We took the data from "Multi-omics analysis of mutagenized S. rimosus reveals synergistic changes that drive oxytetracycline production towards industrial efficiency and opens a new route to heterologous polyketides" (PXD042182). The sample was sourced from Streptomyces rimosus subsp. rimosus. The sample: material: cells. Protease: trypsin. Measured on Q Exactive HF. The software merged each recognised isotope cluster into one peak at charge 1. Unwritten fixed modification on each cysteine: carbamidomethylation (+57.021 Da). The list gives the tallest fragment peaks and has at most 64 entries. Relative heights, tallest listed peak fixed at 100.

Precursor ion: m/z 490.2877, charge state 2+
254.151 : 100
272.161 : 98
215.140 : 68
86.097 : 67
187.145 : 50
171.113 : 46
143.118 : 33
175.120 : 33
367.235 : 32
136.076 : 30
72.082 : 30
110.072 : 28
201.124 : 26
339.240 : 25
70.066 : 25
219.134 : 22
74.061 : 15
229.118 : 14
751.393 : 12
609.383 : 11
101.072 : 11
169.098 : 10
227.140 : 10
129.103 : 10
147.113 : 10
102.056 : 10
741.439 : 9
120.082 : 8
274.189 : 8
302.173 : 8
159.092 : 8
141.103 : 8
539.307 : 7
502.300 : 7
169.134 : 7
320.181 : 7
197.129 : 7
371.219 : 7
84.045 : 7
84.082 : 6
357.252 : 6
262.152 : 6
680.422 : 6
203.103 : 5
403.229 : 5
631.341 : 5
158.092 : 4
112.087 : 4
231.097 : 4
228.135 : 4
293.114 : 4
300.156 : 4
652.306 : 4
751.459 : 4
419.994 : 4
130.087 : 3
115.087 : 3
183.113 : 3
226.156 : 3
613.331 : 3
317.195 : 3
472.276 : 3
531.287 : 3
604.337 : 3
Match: DLAAHVVVR (95%)
Modifications: none | Elemental formula: C43H74N14O12 | Error: -0.2 ppm | Share of listed intensity explained: 33% | Bond coverage: 5 of 8 | Protein match: Mycothiol-dependent maleylpyruvate isomerase metal-binding domain-containing protein (SRIMR7_30865, A0ABY3Z9X1) | Position in protein: 34-42 | Protein's organism: Streptomyces rimosus | Order not fixed by the main ion series: D1-L2, H5-V7
Ions assigned:
m/z 272.16: a3
m/z 86.10: Imm-L/I
m/z 175.12: y1
m/z 72.08: Imm-V
m/z 110.07: Imm-H
m/z 201.12: a2
m/z 229.12: b2
m/z 609.38: y5
m/z 274.19: y2
m/z 680.42: y6
m/z 403.23: b8^2
m/z 158.09: y1-NH3
m/z 112.09: Imm-R-NH3
m/z 300.16: b3
m/z 751.46: y7